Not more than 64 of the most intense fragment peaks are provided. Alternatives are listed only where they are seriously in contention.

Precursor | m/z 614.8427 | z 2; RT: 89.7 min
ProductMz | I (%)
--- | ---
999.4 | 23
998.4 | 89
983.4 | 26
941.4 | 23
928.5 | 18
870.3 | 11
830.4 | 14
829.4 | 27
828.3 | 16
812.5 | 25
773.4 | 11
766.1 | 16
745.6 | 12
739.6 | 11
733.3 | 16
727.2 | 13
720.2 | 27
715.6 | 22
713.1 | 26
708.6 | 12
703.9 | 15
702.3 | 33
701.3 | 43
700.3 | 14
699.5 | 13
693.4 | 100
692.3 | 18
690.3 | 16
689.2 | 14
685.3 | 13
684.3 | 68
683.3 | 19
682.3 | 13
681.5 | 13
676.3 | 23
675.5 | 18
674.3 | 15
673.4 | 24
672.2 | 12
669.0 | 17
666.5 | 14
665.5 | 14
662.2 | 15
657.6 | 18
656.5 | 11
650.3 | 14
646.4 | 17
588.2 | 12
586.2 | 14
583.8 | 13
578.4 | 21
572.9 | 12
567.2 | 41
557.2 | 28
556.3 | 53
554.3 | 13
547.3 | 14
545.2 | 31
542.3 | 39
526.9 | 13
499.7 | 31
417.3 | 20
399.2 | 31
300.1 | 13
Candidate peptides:
* DTSLKPGEIGIV (99%)
Calculated monoisotopic mass: 1227.6711 Da
Taxon: Schizosaccharomyces pombe
Measured neutral mass: 1227.671 Da
Assigned peaks:
m/z 399.2: b(4)-18
m/z 417.3: b(4)
m/z 499.7: b(10)^2+
m/z 545.2: b(5)
m/z 556.3: b(11)^2+
m/z 684.3: y(7)
m/z 685.3: y(7) isotope
m/z 812.5: y(8)
m/z 828.3: b(8)
m/z 941.4: b(9)
m/z 998.4: b(10)
m/z 999.4: b(10) isotope

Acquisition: Derived from Schizosaccharomyces pombe OY26. Conditions of this sample: strain: oy26; material: whole cell lysate; extract: in-gel digest with AspN. Protein digestion was performed with Asp-N. For these measurements the instrument was LTQ Orbitrap Elite and fragmentation was done by CID. Expect fragment mass errors of up to 0.5 m/z.